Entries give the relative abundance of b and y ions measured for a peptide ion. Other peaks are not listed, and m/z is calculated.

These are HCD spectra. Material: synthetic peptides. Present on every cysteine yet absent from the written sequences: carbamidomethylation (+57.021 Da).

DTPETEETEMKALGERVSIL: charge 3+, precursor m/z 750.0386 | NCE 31
132.1019	191	y(1)
217.0819	257	b(2)
245.1860	54	y(2)
479.2900	55	y(9)^2
543.3375	62	y(10)^2
587.3875	53	y(5)
608.8577	128	y(11)^2
673.3790	73	y(12)^2
716.4301	50	y(6)
723.9029	111	y(13)^2
773.4516	499	y(7)
788.4242	121	y(14)^2
852.9455	229	y(15)^2
886.5356	305	y(8)
903.4693	856	y(16)^2
957.5728	368	y(9)
967.9906	381	y(17)^2
1016.5170	999	y(18)^2
1085.6677	136	y(10)

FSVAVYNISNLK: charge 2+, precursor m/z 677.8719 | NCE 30
147.1128	70	y(1)
235.1077	297	b(2)
260.1969	59	y(2)
334.1761	196	b(3)
374.2398	108	y(3)
405.2133	279	b(4)
426.2347	15	y(7)^2
461.2718	240	y(4)
475.7689	14	y(8)^2
504.2816	41	b(5)
560.8217	10	y(10)^2
574.3559	120	y(5)
688.3988	276	y(6)
851.4622	999	y(7)
950.5306	616	y(8)
1021.5677	759	y(9)
1120.6361	203	y(10)
1207.6681	115	y(11)

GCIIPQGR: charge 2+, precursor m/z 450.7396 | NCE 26
175.1190	8	y(1)
218.0594	448	b(2)
232.1404	14	y(2)
285.6715	8	y(5)^2
331.1435	392	b(3)
360.1990	12	y(3)
422.2289	5	y(7)^2
444.2275	36	b(4)
457.2518	999	y(4)
570.3358	386	y(5)
683.4199	403	y(6)

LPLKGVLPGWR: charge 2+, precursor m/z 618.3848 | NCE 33
175.1190	68	y(1)
211.1441	390	b(2)
324.2282	124	b(3)
361.1983	10	y(2)
418.2197	8	y(3)
452.3231	109	b(4)
456.7743	338	y(8)^2
509.3446	40	b(5)
513.3163	90	y(9)^2
515.2725	280	y(4)
561.8428	636	y(10)^2
608.4130	97	b(6)
628.3566	208	y(5)
721.4971	65	b(7)
727.4250	114	y(6)
784.4464	999	y(7)
912.5414	375	y(8)
1025.6255	247	y(9)
1061.6506	8	b(10)
1122.6782	41	y(10)

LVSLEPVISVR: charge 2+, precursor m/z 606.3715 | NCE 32
175.1190	42	y(1)
213.1598	253	b(2)
274.1874	10	y(2)
287.1896	2	y(5)^2
300.1918	125	b(3)
335.7159	86	y(6)^2
361.2194	66	y(3)
400.2372	1	y(7)^2
413.2758	14	b(4)
474.3035	50	y(4)
542.3184	16	b(5)
573.3719	27	y(5)
639.3712	6	b(6)
670.4246	999	y(6)
799.4672	286	y(7)
912.5513	126	y(8)
999.5833	822	y(9)
1098.6517	33	y(10)